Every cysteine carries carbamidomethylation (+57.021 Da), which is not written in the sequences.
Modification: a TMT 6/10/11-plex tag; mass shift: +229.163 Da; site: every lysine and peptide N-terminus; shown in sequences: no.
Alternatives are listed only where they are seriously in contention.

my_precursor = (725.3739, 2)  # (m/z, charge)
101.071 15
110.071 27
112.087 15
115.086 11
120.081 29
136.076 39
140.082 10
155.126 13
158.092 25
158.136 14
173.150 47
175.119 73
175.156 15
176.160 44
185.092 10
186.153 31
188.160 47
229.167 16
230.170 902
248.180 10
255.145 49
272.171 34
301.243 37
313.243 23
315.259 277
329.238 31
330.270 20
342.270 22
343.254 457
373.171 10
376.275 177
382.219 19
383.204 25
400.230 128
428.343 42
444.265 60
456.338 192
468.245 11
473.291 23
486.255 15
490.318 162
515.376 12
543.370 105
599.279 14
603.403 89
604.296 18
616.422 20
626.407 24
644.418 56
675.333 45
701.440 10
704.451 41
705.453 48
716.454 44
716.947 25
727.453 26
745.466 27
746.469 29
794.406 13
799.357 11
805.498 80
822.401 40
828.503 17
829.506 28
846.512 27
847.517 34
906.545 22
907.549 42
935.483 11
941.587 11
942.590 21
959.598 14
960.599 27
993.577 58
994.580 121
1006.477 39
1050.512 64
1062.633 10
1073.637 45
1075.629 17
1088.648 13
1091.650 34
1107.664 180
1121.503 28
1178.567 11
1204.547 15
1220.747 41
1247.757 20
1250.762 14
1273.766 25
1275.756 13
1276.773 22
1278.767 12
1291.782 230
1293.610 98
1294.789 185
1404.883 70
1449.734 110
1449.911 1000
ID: VDCAFLDQPR
Estimated confidence: fairly confident
Mods: only the fixed ones; Calculated monoisotopic mass: 1448.7285 Da; Mass error: +3.3 ppm; Intensity explained: 27%; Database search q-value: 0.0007; From protein: Potassium-transporting ATPase subunit beta (ATP4B, P51164); Location: 199-208; Taxon: Homo sapiens; Observed mass: 1448.733 Da; Order not shown by the fragments: none
Explained peaks: 101.071 = imm. Q, 112.087 = imm. R-NH3, 120.081 = imm. F, 158.092 = y1-NH3, 175.119 = y1, 230.170 = cleaved tag, 255.145 = y2-NH3, 272.171 = y2, 301.243 = a1, 329.238 = b1, 382.219 = y3-H2O, 383.204 = y3-NH3, 400.230 = y3, 444.265 = b2, 604.296 = b3, 675.333 = b4, 794.406 = a5, 822.401 = b5, 935.483 = b6, 1006.477 = y8, 1050.512 = b7, 1121.503 = y9, 1178.567 = b8, 1449.734 = p

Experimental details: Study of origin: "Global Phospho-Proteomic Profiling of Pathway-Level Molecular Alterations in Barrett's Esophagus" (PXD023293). The origin of the sample is Homo sapiens. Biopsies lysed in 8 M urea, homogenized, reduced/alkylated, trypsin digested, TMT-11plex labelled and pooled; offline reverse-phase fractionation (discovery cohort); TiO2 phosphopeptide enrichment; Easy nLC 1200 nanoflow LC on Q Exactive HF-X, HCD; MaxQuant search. Sample conditions: material: esophageal biopsy; multiplexed: Barrett's esophagus, paired adjacent normal and non-Barrett's control biopsies. The enzyme used for digestion was trypsin. The mass spectrometer was Q Exactive HF-X. Processing: isotope clusters collapsed and converted to charge 1; other peaks left as measured.